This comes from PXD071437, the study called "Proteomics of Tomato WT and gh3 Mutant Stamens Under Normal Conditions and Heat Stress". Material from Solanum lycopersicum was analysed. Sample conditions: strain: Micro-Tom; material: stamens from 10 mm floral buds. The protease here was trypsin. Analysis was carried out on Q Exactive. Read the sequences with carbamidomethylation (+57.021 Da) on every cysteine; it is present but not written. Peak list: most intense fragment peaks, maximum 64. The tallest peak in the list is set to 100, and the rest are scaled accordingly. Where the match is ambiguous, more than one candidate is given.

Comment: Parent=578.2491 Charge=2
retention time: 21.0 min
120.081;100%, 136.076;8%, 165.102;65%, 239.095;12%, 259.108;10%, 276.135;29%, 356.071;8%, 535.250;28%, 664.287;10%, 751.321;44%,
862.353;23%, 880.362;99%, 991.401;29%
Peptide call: FQESESSGER, 90%
Mass error: -0.3 ppm; Bond coverage: 4 of 9; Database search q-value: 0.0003; From protein: Uncharacterized protein (LOC101261454, A0A3Q7EJU7); Protein positions: 430-439; Observed mass: 1154.484 Da; Residues whose order the peaks leave open: F1-Q2, S6-R10
Fragment matches:
120.081;100% "F immonium", 136.076;8% "?", 165.102;65% "?", 239.095;12% "?", 259.108;10% "b2-NH3", 276.135;29% "b2", 356.071;8% "?", 535.250;28% "y5", 664.287;10% "y6", 751.321;44% "y7",
862.353;23% "y8-H2O", 880.362;99% "y8", 991.401;29% "y9-NH3"